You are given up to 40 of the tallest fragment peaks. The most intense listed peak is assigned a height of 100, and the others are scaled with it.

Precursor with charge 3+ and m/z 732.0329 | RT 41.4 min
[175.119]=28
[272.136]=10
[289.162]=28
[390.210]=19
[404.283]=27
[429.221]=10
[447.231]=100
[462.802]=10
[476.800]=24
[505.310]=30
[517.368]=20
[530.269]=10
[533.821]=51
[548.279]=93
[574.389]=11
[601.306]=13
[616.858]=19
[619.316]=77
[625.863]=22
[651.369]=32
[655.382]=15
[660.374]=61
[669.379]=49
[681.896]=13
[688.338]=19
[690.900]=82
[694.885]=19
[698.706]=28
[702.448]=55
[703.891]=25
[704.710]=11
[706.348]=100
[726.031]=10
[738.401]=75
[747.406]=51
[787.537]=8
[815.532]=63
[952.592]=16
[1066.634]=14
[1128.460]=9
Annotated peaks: 175.12 [y1 +R] | 289.16 [y2 +N] | 390.21 [y3 +T] | 447.23 [y4 +G] | 548.28 [y5 +T] | 619.32 [y6 +A] | 706.35 [y7 +S] | 1128.46 [y11] | 404.28 [b1 +(+304.21)-V] | 517.37 [b2 +L] | 574.39 [b3 +G] | 702.45 [b4 +Q] | 815.53 [b5 +L] | 952.59 [b6 +H] | 476.80 [b6++] | 505.31 [b7++ +G] | 1066.63 [b8 +G] | 533.82 [b8++] | 625.86 [b10++ +PS] | 669.38 [b11++ +S] | 272.14 [y2-NH3] | 429.22 [y4-H2O] | 530.27 [y5-H2O] | 601.31 [y6-H2O] | 688.34 [y7-H2O] | 616.86 [b10-H2O++] | 660.37 [b11-H2O++] | 787.54 [a5] | 726.03 [parent-H2O+++]
Plausible peptides:
#1 (+304.21)-VLGQLHGGPSSC(+47.98)SATGTNR (0.90)
Intensity explained: 73%; Cleavages seen: 17 of 18; Protein match: Protease 1 (P15636); Residues: 410-428; Protein's organism: Achromobacter lyticus; Residues whose order the peaks leave open: P9-S10

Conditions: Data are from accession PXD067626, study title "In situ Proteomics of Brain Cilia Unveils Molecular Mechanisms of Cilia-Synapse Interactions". Sample species: Mus musculus. Conditions of this sample: extract: streptavidin-enriched biotinylated proteins; fraction: fraction 11. Digest: trypsin. Spectra were acquired by HCD fragmentation.